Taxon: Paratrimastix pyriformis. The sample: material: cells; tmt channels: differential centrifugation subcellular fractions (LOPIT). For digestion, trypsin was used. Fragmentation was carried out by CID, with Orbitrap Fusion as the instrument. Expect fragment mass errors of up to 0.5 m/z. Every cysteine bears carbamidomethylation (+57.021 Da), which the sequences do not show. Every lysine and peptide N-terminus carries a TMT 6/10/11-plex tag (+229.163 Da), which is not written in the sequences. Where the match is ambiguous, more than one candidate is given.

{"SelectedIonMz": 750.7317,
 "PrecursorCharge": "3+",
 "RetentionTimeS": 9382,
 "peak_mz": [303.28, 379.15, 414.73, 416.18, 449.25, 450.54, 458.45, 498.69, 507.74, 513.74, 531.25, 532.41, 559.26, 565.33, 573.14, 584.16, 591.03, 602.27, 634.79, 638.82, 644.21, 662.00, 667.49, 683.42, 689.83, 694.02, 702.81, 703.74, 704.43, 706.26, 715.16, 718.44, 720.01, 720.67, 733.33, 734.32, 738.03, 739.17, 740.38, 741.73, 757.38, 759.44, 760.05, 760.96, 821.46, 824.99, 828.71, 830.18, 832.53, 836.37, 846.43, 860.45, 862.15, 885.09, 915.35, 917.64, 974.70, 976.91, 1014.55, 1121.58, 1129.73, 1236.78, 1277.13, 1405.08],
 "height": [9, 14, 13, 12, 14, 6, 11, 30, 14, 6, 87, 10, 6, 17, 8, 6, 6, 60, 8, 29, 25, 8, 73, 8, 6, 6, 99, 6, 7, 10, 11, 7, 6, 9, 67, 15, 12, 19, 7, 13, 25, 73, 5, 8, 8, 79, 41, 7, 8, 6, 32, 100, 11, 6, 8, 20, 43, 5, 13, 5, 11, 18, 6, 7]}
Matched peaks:
- 303.28: y2
- 414.73: b7++ or y7-H2O++
- 416.18: y3
- 458.45: b8++
- 507.74: b9++
- 531.25: y4
- 532.41: y4 13C
- 565.33: b10++
- 602.27: y5
- 638.82: b11++
- 644.21: b5
- 667.49: b12++
- 694.02: b13-H2O++
- 702.81: b13++
- 733.33: y6
- 734.32: y6 13C
- 757.38: b6
- 759.44: b14++
- 824.99: b15++
- 846.43: y7
- 860.45: b16++
- 915.35: b8
- 917.64: y8 or b17++
- 974.70: b18++
- 1014.55: b9
- 1121.58: y10
- 1129.73: b10
Top candidate: SANAALASVDFGAIMADLQR
Match probability: 0.99
Precursor error: +2.5 ppm; Matched intensity: 72%; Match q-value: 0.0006; Protein: acetyl-CoA carboxytransferase (PAPYR_5624, A0ABQ8UHD7); Position in protein: 1116-1135; Residues whose order the peaks leave open: S1-A5, A7-S8, Q19-R20